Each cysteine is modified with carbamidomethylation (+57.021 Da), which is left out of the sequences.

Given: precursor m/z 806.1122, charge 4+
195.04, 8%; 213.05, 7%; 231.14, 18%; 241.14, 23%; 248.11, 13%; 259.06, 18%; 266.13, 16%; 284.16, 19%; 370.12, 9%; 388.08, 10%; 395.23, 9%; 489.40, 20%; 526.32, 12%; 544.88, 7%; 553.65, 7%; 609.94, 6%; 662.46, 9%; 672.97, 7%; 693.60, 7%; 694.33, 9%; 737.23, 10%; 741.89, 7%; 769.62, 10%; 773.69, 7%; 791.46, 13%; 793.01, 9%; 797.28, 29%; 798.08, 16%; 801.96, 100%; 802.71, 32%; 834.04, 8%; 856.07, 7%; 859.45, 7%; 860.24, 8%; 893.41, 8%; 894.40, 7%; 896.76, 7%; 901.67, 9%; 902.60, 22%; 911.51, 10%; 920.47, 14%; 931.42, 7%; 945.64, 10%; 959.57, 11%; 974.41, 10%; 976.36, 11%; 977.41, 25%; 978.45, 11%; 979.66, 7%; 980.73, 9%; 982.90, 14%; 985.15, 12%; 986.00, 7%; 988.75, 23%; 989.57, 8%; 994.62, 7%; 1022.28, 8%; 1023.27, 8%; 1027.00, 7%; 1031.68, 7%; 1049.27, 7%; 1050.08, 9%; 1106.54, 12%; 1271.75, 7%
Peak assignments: p-H2O^4 = 801.96; y8 = 977.41; b2-H2O = 241.14; y24^3 = 988.75; y22^3 or y7-H2O = 902.60; y8^2 = 489.40; y2 = 284.16; a2 = 231.14; b2 = 259.06; y2-H2O = 266.13; y7 = 920.47; y6 = 791.46; b16-H2O^2 = 985.15; y9 = 1106.54; y4 = 526.32; y8 13C = 978.45; y23^3 = 945.64; b3 = 388.08; y5 = 662.46; b3-H2O = 370.12; y3-H2O = 395.23; y15^2 = 901.67; b25^3 or b8-NH3 = 1023.27; y17^2 = 1027.00; y21^3 = 859.45
Potential peptides:
- EEEEEK(+8.01)EEEK(+8.01)DK(+8.01)GDEEEEGEEK(+8.01)LEEK(+8.01) (confident)
Chemical formula: C98[13C]30H201N21[15N]10O63 | Calculated monoisotopic mass: 3220.4187 Da | Precursor error: +0.3 ppm | Explained intensity: 54% | Bond coverage: 12 of 25 | From protein: Calnexin (CANX, P27824) | Residues: 526-551 | Taxon: Homo sapiens | Precursor neutral mass: 3220.420 Da | Stretches of unproven order: K6-E9, K10-D11, K12-E17, L23-E24, E25-K26

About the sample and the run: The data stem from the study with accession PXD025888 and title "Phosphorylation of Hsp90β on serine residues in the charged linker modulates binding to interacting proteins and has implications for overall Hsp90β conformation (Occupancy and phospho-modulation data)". Sample species: Homo sapiens. Data acquired on Orbitrap Fusion. Fragment tolerance: 0.5 m/z.